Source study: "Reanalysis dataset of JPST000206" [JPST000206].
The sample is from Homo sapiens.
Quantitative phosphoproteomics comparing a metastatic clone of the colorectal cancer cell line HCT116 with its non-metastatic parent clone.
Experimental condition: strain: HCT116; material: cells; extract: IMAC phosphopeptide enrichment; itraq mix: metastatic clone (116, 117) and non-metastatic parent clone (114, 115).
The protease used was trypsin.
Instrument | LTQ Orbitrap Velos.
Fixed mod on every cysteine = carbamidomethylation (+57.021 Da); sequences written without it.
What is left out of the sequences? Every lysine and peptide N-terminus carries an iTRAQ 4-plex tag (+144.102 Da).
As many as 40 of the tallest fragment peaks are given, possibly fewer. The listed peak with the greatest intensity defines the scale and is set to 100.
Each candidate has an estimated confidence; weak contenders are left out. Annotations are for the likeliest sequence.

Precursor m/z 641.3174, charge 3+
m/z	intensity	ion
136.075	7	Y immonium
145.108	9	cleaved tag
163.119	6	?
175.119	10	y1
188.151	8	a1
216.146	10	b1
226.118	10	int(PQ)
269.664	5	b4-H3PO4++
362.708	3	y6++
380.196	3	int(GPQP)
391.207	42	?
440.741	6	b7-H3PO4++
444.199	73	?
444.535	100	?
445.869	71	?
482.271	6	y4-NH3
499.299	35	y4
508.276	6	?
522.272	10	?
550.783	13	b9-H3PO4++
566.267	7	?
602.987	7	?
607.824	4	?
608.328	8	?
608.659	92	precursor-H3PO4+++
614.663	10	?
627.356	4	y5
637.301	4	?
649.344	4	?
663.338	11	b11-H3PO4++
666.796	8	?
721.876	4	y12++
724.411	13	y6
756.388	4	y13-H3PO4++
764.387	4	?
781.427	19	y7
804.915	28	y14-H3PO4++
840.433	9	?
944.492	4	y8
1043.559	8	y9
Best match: APS[Phospho]RQDVYGPQPQVR
ID confidence: 0.99
PTMs: phosphorylation on S3 | Molecular formula: C77[13C]3H129N25[15N]O27P | Bonds covered: 9 of 14 | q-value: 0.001 | From protein: Catenin delta-1 (CTNND1, O60716) | Residues: 250-264 | Precursor neutral mass: 1920.930 Da | Residues whose order the peaks leave open: P2-S3, R4-D6, P12-V14